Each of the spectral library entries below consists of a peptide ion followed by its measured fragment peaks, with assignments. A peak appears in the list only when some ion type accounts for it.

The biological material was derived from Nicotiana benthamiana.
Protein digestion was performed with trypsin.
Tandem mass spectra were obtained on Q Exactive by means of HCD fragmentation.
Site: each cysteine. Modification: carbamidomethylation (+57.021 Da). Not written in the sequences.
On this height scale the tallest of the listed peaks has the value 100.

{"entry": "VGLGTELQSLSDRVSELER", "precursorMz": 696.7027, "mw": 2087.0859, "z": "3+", "mz_array": [157.097,171.112,175.118,201.122,228.133,270.107,270.180,288.117,410.238,417.244,444.749,539.282,545.773,602.318,633.321,645.834,652.370,690.699,700.861,701.353,709.863,757.396,766.405,821.918,830.926,872.443,881.450,888.483,900.956,909.960,957.499,966.502,986.008,995.013,1073.510,1273.637], "intensity_array": [8,5,10,2,5,2,3,2,2,3,5,2,5,4,2,15,2,5,2,5,21,2,35,3,29,2,30,4,13,100,3,15,7,43,2,2], "ann": ["b2","int. GL","y1","int. SL","int. GLG","int. GTE-H2O","b3","int. GTE","b5-H2O","y3","y7²⁺","b6-H2O","y9²⁺","y10²⁺","y5","y11²⁺","b7-H2O","p-H2O³⁺","y12-H2O²⁺","y12-NH3²⁺","y12²⁺","y13-H2O²⁺","y13²⁺","y14-H2O²⁺","y14²⁺","y15-H2O²⁺","y15²⁺","y7","y16-H2O²⁺","y16²⁺","b18²⁺","y17²⁺","y18-H2O²⁺","y18²⁺","y9-NH3","y11-NH3"]}
Probability: 99%

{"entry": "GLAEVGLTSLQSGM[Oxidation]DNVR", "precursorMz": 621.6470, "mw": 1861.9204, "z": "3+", "mz_array": [171.112,173.091,173.128,175.119,183.076,201.087,201.123,242.149,254.150,272.161,300.155,329.145,343.198,357.176,371.190,388.229,442.266,452.698,461.705,470.263,503.254,643.313,650.296,707.312,730.344,794.344,858.408,904.392,905.379,922.403,971.488,1035.486,1058.520,1122.519,1159.570,1223.572], "intensity_array": [71,9,15,25,19,31,18,36,7,8,9,10,9,10,24,14,13,13,7,13,19,21,9,41,52,100,26,9,21,48,8,16,12,16,8,12], "ann": ["b2","int. AE-CO","int. SL-CO","y1","int. AE-H2O","int. AE","int. SL","b3","int. GLT-H2O","int. GLT","int. AEV","int. DNV","a4","int. AEVG","b4","y3","a5","y8-H2O²⁺","y8²⁺","b5","y4","y6-CH4SO","y5","y6","y7-CH4SO","y7","y8-CH4SO","y8-H2O","y8-NH3","y8","y9-CH4SO","y9","y10-CH4SO","y10","y11-CH4SO","y11"]}
Probability: 99%

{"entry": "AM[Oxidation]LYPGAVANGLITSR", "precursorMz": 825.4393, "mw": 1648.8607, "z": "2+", "mz_array": [155.081,175.119,219.079,226.118,261.126,262.150,268.164,304.168,325.186,332.163,363.198,424.188,431.228,467.232,476.280,495.227,578.328,646.386,659.856,760.431,831.468,930.537,1001.576,1058.591,1155.646,1318.708,1431.796], "intensity_array": [1,2,33,2,1,1,1,2,1,34,3,1,1,8,2,3,8,2,3,3,9,6,3,5,100,8,5], "ann": ["b2-CH4SO","y1","b2","int. PGA","int. M[Oxidation]L","y2","b3-CH4SO","a3","int. PGAV","b3","y3","int. M[Oxidation]LY","b4-CH4SO","a4","y4","b4","y12²⁺","y6","y13²⁺","y7","y8","y9","y10","y11","y12","y13","y14"]}
Probability: 99%